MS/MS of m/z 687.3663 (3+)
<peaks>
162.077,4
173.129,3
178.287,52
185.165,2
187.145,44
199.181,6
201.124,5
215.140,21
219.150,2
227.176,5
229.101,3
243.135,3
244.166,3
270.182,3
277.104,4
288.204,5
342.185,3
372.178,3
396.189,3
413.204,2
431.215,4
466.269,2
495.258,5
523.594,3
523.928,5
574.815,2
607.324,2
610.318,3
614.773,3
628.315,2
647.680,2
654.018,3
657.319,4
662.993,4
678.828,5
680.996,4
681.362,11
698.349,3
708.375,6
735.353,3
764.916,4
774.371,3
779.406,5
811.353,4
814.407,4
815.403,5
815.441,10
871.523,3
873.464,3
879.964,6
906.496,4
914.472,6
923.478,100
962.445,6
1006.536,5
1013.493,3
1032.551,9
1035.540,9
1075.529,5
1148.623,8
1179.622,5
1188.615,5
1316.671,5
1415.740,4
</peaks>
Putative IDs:
  TLSETIVQLIEDAENKEK (confidence 99%)
Formula: C88H150N22O34; Mass error: +4.2 ppm; Explained intensity: 55%; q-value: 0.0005; Protein's organism: Escherichia coli; Precursor neutral mass: 2059.077 Da; Order taken from the database: T1-L2, E11-K18
Assignments: 962.45: y(8), 1075.53: y(9), 1188.62: y(10), 1316.67: y(11), 1415.74: y(12), 708.38: y(12)^2, 764.92: y(13)^2, 815.44: y(14)^2, 879.96: y(15)^2, 923.48: y(16)^2, 215.14: b(2), 431.22: b(4), 914.47: y(16)-18^2, 413.20: b(4)-18, 187.15: a(2), 681.36: parent-18^3, 173.13: int LS-28, 199.18: int LI-28, 201.12: int LS, 227.18: int LI, 243.14: int IE

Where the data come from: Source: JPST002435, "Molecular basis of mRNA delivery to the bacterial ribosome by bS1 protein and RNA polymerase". This one is from Escherichia coli. Whole-cell cross-linking of E. coli, RpoB pull-down, digestion, peptide size-exclusion chromatography fractionation; LC-MS/MS on Orbitrap Fusion Lumos. Experimental condition: fraction: peptide SEC fraction 10. The proteins underwent trypsin digestion. The spectra come from Orbitrap Fusion Lumos, and fragmentation was by HCD.